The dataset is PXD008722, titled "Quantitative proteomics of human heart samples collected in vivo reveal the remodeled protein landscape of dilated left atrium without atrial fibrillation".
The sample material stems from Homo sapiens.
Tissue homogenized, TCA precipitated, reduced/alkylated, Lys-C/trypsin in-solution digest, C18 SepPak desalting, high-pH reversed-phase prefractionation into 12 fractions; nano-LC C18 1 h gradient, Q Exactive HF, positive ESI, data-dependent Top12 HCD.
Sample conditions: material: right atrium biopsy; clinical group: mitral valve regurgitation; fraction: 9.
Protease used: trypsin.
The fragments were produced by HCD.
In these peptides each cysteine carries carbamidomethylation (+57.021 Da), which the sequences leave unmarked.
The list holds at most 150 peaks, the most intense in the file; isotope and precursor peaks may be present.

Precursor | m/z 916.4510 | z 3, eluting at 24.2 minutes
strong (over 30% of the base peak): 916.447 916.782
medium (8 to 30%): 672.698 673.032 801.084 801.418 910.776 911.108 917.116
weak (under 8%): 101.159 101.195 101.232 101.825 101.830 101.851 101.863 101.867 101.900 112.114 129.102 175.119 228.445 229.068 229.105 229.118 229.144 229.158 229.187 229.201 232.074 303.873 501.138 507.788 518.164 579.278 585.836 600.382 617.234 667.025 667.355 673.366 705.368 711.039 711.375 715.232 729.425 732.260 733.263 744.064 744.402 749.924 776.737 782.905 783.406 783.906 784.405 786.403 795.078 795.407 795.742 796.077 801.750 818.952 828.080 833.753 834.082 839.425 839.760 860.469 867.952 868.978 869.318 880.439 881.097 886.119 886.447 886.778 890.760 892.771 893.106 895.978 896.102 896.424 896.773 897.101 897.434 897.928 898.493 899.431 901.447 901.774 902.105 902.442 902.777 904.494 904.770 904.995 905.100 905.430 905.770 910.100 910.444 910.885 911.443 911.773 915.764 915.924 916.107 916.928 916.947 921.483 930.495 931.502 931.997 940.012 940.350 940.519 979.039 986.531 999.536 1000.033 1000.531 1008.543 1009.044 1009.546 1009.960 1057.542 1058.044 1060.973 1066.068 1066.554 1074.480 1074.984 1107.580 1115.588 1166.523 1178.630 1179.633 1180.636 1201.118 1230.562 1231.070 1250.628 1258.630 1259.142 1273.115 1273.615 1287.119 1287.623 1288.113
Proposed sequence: ACDGNVDHAATHITNRREELAQIR (0.99)
Chemical formula: C111H183N41O39S; Bonds covered: 16 of 23; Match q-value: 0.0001; Species: Homo sapiens
Peak labels:
175.12 → y(1)+
232.07 → b(2)+
501.14 → b(5)-NH3+
507.79 → y(8)++
518.16 → b(5)+
585.84 → y(9)++
600.38 → y(5)+
617.23 → b(6)+
715.23 → b(7)-NH3+
729.43 → y(6)+
732.26 → b(7)+
733.26 → b(7)+ isotope
749.92 → y(12)++
801.08 → y(21)+++
801.42 → y(21)+++ isotope
801.75 → y(21)+++ 2nd isotope
839.43 → y(22)+++
839.76 → y(22)+++ isotope
860.47 → y(14)-NH3++
868.98 → y(14)++
892.77 → y(23)+++
893.11 → y(23)+++ isotope
895.98 → y(15)-NH3++
904.49 → y(15)++
905.00 → y(15)++ isotope
910.44 → prec-H2O+++
910.78 → prec-NH3+++
911.11 → prec-NH3+++ isotope
911.44 → prec-NH3+++ 2nd isotope
911.77 → prec-NH3+++ 3rd isotope
916.45 → prec+++
916.78 → prec+++ isotope
917.12 → prec+++ 2nd isotope
940.01 → y(16)++
940.52 → y(16)++ isotope
999.54 → y(17)-H2O++
1000.03 → y(17)-NH3++
1000.53 → y(17)-NH3++ isotope
1008.54 → y(17)++
1009.04 → y(17)++ isotope
1009.55 → y(17)++ 2nd isotope
1009.96 → b(18)++
1057.54 → y(18)-NH3++
1058.04 → y(18)-NH3++ isotope
1066.07 → y(18)++
1074.48 → b(19)++
1074.98 → b(19)++ isotope
1115.59 → y(19)++
1201.12 → y(21)++
1230.56 → b(22)++
1231.07 → b(22)++ isotope
1258.63 → y(22)++
1259.14 → y(22)++ isotope
1287.12 → b(23)++
1287.62 → b(23)++ isotope